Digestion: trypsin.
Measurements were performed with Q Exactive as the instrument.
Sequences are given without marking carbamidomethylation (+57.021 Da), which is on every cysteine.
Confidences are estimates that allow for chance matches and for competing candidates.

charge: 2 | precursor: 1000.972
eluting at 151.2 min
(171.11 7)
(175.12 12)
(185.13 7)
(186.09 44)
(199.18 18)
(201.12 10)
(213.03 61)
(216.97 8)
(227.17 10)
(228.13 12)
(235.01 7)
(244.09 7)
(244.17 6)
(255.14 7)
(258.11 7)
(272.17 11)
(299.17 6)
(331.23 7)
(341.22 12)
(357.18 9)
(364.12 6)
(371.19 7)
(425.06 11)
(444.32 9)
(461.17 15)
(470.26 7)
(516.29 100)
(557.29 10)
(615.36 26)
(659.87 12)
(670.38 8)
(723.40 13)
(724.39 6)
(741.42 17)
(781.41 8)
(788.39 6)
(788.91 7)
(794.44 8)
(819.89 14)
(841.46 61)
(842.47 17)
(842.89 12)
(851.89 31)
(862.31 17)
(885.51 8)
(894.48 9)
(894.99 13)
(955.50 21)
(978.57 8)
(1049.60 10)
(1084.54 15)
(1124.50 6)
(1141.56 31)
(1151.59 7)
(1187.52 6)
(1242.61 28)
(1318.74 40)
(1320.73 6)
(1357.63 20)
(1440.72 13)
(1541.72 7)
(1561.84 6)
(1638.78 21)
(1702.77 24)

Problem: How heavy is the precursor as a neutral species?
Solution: That works out to 1999.929 Da: (m/z − 1.00728) × 2.

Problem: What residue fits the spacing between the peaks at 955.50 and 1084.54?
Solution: That is a gap of 129.04, so it matches glutamate (E) (residue mass 129.04).

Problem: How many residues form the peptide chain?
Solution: 18 residues long.

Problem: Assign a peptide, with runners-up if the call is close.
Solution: ANIPTM(ox)DTGENPEVPFPR
Posterior probability: 0.99

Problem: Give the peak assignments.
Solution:
ion	m/z
y1	175.12
y2	272.17
y4	516.29
y5	615.36
y7	841.46
y8	955.50
y9	1084.54
y10	1141.56
y11	1242.61
y12	1357.63
y15	1702.77
y15++	851.89
b2	186.09
b3	299.17
y2-NH3	255.14
y14-CH4SO	1541.72
y15-CH4SO	1638.78
y15-CH4SO++	819.89
y15-H2O++	842.89
internal NI	228.13
internal EN	244.09
internal TM(ox)D	364.12
internal PTM(ox)D	461.17